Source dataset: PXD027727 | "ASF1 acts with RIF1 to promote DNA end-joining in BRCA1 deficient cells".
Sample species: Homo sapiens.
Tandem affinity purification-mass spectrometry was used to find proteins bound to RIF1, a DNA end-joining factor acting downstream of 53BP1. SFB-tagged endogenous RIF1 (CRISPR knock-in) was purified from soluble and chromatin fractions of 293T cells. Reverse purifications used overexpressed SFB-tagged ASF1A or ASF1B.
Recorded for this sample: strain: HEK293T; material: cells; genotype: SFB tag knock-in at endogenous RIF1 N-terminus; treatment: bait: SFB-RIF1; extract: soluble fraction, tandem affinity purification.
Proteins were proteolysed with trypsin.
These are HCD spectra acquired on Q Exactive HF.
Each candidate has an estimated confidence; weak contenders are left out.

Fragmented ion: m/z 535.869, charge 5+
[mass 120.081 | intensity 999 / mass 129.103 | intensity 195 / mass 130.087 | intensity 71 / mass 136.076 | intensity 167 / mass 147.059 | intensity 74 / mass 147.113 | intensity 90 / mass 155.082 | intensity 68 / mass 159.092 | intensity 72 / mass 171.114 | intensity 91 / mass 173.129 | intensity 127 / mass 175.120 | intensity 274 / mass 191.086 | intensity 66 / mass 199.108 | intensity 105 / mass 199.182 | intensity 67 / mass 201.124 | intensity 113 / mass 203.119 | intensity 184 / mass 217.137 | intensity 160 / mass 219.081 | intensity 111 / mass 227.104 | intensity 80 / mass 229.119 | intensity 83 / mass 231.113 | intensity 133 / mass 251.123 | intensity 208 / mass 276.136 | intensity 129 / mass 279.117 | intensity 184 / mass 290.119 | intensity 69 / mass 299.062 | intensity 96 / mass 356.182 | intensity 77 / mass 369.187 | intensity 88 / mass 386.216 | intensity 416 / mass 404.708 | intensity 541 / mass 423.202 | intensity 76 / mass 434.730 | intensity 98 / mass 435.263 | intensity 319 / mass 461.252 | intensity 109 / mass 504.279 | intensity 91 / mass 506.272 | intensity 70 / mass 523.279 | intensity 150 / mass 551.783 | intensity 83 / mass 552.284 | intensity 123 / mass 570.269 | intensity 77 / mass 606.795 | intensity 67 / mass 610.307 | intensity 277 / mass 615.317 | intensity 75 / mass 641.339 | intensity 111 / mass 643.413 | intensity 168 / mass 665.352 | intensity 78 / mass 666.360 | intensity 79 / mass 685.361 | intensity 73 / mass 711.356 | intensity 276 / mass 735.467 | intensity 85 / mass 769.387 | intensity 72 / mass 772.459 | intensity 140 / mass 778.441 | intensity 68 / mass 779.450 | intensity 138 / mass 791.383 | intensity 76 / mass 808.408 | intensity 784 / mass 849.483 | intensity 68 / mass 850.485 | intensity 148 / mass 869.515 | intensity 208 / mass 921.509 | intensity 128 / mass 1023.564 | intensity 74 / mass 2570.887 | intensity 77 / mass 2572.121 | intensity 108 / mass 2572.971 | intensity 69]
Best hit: QLKDNTC[+71.0371]VVEFQFMLPTSHPNR 90%
Source protein: Acetyl-CoA carboxylase 1 (ACACA, Q13085) | Precursor neutral mass: 2674.309 Da
Peak assignments: 175.120 is y1, 386.216 is y3, 523.279 is y4, 610.307 is y5, 711.356 is y6, 356.182 is y6++, 808.408 is y7, 404.708 is y7++, 461.252 is y8++, 369.187 is y3-NH3, 791.383 is y7-NH3, 171.114 is internal-PT-CO, 199.108 is internal-PT, 201.124 is internal-VE-CO, 229.119 is internal-VE, 251.123 is internal-FM-CO, 276.136 is internal-FQ, 279.117 is internal-FM, 423.202 is internal-FQF, 120.081 is imm(F)